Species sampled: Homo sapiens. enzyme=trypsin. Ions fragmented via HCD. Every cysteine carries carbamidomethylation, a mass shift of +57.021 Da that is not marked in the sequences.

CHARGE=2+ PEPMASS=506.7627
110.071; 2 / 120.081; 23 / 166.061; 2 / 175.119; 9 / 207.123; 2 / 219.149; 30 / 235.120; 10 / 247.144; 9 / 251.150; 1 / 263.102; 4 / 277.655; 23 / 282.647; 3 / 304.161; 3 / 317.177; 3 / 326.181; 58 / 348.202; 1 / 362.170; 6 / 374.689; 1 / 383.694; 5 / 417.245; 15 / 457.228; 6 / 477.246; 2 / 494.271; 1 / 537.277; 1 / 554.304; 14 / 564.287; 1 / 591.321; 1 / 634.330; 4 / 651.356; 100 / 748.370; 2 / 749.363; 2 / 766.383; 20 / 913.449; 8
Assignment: VFDPHLER
P(correct): 99%
PTMs: none
Molecular formula: C46H69N13O13
Bond coverage: 7 of 7
Residues whose order the peaks leave open: none
Peak labels: 651.356 = y5, 326.181 = y5++, 219.149 = a2, 277.655 = y4++, 120.081 = immonium F, 766.383 = y6, 417.245 = y3, 554.304 = y4, 235.120 = internal PH, 175.119 = y1, 247.144 = b2, 913.449 = y7, 362.170 = b3, 457.228 = y7++, 383.694 = y6++, 263.102 = internal FD, 634.330 = y5-NH3, 304.161 = y2, 317.177 = y5-H2O++, 110.071 = immonium H, 749.363 = y6-NH3, 477.246 = internal PHLE, 207.123 = internal PH-CO, 748.370 = y6-H2O, 374.689 = y6-H2O++, 251.150 = internal HL, 537.277 = y4-NH3, 348.202 = internal PHL